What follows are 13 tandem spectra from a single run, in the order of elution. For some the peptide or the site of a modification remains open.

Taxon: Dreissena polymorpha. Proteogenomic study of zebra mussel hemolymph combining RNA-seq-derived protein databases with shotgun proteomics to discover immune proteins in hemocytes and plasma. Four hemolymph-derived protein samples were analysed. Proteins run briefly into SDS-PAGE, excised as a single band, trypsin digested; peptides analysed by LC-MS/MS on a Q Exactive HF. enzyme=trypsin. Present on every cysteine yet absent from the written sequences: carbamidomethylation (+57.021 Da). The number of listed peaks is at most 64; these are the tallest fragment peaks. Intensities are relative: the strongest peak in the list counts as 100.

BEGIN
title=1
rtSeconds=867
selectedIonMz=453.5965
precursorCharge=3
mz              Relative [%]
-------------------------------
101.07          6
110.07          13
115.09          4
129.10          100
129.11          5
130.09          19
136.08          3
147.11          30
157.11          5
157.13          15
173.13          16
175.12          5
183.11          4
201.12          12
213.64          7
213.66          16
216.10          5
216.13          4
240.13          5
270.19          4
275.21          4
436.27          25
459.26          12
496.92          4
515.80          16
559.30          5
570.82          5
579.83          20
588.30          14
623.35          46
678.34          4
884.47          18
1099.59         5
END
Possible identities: {"LSQLVRGEGGSKK": "firm, 98%"}
Explained intensity: 66%
Neutral mass: 1357.768 Da
Stretches of unproven order: V5-S11
Identified fragments: 129.10 y1-H2O; 623.35 y12^2; 147.11 y1; 579.83 y11^2; 130.09 y1-NH3; 515.80 y10^2; 173.13 a2; 201.12 b2; 459.26 y9^2; 101.07 imm. Q; 216.10 internal-SQ; 129.11 imm. R; 216.13 internal-SK; 275.21 y2; 183.11 b2-H2O

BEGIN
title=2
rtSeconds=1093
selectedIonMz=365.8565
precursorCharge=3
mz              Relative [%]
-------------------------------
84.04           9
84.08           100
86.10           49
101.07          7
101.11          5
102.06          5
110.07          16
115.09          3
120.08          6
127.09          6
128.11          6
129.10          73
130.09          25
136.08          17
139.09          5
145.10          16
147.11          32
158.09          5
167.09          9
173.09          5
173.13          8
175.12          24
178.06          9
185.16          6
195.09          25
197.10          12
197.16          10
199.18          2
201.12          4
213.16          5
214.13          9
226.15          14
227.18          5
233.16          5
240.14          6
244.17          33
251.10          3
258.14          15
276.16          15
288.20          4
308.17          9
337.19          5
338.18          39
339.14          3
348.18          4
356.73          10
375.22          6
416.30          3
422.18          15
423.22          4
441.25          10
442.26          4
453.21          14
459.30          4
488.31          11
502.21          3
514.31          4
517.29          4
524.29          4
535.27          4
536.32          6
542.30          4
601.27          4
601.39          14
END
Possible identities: {"GRLNTTDYR": "good, 95%"}
Explained intensity: 24%
Neutral mass: 1094.548 Da
Stretches of unproven order: G1-R2, L3-N4
Identified fragments: 86.10 imm. L/I; 338.18 y2; 175.12 y1; 136.08 imm. Y; 453.21 y3; 197.10 b2-NH3; 441.25 b4; 214.13 b2; 158.09 y1-NH3; 524.29 b5-H2O; 542.30 b5; 514.31 a5

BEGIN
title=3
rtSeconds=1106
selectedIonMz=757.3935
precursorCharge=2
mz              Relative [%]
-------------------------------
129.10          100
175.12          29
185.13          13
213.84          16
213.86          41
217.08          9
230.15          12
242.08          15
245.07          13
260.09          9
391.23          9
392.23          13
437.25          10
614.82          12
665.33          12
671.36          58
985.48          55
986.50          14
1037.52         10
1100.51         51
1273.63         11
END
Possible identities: unassigned
Neutral mass: 1512.772 Da

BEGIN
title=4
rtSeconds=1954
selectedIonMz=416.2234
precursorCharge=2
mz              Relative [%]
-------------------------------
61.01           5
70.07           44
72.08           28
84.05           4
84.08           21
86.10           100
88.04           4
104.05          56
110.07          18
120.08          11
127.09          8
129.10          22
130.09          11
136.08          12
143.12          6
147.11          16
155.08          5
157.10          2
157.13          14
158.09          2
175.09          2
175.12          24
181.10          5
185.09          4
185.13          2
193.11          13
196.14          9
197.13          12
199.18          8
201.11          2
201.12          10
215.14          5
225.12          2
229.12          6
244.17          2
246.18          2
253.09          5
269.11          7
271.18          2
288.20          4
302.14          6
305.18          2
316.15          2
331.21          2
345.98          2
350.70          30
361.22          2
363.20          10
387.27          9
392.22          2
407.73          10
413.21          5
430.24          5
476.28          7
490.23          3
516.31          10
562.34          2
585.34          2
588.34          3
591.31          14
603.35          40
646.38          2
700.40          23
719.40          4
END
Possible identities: {"MPSEVIR": "good, 95%"}
Explained intensity: 57%
Neutral mass: 830.432 Da
Stretches of unproven order: none
Identified fragments: 86.10 imm. L/I; 104.05 imm. M; 70.07 imm. P; 603.35 y5; 350.70 y6^2; 72.08 imm. V; 175.12 y1; 700.40 y6; 201.12 internal-EV-CO; 516.31 y4; 387.27 y3; 229.12 internal-EV; 413.21 internal-PSEV; 288.20 y2; 84.05 imm. E-H2O; 185.09 internal-PS; 158.09 y1-NH3; 201.11 a2; 585.34 y5-H2O; 157.10 internal-PS-CO; 316.15 internal-SEV; 271.18 y2-NH3

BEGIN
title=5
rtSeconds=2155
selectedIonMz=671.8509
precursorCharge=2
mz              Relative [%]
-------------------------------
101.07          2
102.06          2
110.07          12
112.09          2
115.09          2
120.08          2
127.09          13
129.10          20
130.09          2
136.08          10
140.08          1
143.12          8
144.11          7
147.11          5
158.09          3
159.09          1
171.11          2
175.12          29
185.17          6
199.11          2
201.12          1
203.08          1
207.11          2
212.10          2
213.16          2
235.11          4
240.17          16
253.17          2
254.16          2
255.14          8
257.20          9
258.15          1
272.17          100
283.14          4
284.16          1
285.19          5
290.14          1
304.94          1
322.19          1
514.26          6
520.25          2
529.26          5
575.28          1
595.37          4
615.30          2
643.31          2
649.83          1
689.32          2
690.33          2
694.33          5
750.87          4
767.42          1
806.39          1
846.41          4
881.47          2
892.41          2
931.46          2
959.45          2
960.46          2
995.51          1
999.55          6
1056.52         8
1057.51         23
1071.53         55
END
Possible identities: unknown
Neutral mass: 1341.687 Da

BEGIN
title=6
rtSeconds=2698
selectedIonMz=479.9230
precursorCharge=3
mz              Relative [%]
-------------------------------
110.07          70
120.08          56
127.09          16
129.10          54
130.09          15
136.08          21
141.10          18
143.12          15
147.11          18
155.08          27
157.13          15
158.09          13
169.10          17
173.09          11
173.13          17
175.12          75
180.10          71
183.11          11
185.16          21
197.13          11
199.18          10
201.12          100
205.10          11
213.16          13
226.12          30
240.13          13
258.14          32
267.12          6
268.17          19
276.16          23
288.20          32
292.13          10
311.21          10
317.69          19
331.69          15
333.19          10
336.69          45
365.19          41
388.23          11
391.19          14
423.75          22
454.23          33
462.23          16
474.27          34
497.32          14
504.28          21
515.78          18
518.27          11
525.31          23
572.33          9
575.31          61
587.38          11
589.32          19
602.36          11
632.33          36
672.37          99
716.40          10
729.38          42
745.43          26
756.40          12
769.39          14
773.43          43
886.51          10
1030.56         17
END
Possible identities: none found
Neutral mass: 1436.747 Da

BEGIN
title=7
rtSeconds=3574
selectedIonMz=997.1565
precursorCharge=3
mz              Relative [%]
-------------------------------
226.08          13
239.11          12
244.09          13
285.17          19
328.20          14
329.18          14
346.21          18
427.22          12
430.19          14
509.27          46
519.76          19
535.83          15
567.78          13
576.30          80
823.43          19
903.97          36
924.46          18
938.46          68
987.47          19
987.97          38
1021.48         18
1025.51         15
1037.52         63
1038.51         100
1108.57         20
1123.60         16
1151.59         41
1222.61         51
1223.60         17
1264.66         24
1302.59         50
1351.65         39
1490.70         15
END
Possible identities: no peptide assigned
Neutral mass: 2988.448 Da

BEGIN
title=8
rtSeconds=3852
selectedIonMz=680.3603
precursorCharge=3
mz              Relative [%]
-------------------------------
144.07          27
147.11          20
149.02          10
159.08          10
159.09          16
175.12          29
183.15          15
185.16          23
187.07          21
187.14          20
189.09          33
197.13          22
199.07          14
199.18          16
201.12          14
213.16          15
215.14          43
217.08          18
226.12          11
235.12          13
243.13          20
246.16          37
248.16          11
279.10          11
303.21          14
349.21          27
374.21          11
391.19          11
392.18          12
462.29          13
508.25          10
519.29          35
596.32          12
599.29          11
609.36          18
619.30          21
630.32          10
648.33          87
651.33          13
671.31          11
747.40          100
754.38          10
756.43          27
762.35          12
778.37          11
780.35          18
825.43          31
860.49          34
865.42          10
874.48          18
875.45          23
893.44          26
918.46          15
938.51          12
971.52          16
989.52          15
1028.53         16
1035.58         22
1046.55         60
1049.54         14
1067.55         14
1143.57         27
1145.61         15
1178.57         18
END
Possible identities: no reliable match
Neutral mass: 2038.059 Da

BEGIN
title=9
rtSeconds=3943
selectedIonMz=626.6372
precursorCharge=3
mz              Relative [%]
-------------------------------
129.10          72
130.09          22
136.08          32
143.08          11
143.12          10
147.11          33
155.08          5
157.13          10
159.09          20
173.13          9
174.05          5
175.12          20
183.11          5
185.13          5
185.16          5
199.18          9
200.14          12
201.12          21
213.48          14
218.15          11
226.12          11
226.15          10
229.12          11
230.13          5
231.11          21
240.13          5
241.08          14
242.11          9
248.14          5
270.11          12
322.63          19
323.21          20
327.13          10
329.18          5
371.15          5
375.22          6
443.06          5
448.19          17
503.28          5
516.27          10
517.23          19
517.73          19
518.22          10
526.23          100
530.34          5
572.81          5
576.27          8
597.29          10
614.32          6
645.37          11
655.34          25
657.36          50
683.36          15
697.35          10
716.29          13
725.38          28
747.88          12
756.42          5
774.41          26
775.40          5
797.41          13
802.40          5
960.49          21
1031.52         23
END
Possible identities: {"QFEEEALAWEDKLNR": "firm, 98%"}
Explained intensity: 16%
Neutral mass: 1876.890 Da
Stretches of unproven order: Q1-A6, K12-N14
Identified fragments: 774.41 y6; 1031.52 y8; 960.49 y7; 159.09 imm. W; 175.12 y1; 716.29 b6-H2O; 645.37 y5; 516.27 y8^2; 248.14 a2; 530.34 y4; 572.81 y9^2

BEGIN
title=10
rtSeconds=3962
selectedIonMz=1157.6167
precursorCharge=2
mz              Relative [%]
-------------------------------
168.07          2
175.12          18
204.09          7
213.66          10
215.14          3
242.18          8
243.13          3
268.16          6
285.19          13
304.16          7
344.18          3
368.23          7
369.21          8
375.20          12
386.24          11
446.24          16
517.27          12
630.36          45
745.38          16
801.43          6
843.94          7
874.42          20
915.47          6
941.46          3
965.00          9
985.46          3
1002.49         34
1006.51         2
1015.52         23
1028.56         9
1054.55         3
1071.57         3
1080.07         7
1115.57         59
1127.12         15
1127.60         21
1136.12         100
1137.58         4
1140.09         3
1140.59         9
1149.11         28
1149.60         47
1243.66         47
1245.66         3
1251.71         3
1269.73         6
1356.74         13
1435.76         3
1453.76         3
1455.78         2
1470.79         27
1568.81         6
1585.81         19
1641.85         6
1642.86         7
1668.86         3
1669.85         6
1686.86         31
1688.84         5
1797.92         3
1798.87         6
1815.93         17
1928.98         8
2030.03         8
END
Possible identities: unidentified
Neutral mass: 2313.219 Da

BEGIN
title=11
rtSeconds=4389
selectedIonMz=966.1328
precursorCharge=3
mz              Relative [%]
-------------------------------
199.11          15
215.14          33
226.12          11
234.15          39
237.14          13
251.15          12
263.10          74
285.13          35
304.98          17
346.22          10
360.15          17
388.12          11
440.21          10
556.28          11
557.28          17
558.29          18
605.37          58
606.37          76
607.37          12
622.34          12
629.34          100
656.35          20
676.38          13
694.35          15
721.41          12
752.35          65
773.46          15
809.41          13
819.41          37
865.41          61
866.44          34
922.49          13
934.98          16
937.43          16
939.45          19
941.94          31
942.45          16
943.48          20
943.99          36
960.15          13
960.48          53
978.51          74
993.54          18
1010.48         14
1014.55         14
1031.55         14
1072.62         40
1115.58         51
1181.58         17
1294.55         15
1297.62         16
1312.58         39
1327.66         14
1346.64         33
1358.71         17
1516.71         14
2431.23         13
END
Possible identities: {"ELNDTCHDVLDLLDKHLIGSSTGESK": "good, 90%"}
Explained intensity: 30%
Neutral mass: 2895.377 Da
Stretches of unproven order: E1-L2, N3-L13, G19-E24, S25-K26
Identified fragments: 978.51 y10; 752.35 y8; 865.41 y9; 960.48 y10-H2O; 1115.58 y11; 234.15 y2; 215.14 a2; 558.29 y11^2; 1358.71 y13; 1294.55 b11-H2O; 1327.66 y24^2; 622.34 y12^2

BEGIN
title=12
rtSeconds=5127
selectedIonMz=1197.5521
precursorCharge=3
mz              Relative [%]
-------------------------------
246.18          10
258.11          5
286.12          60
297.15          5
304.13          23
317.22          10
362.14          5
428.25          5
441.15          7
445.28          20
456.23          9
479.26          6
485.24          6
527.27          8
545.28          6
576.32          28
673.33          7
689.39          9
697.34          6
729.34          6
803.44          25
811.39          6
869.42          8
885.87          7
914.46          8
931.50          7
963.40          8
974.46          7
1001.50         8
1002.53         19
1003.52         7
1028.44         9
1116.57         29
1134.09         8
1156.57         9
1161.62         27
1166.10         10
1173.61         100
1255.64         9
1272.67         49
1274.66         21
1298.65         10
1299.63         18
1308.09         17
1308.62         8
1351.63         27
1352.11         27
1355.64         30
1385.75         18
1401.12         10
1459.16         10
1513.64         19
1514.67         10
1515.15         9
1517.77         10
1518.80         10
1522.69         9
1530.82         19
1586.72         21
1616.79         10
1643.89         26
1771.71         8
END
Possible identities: not identified
Neutral mass: 3589.634 Da

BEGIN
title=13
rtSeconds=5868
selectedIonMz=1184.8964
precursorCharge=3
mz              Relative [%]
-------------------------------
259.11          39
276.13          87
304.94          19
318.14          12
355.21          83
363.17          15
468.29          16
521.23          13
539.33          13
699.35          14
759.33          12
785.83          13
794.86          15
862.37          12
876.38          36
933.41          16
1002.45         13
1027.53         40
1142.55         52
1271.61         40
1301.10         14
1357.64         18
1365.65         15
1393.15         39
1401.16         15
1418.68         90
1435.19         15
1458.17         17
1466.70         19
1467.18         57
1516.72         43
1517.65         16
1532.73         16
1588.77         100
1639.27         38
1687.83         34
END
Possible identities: none found
Neutral mass: 3551.667 Da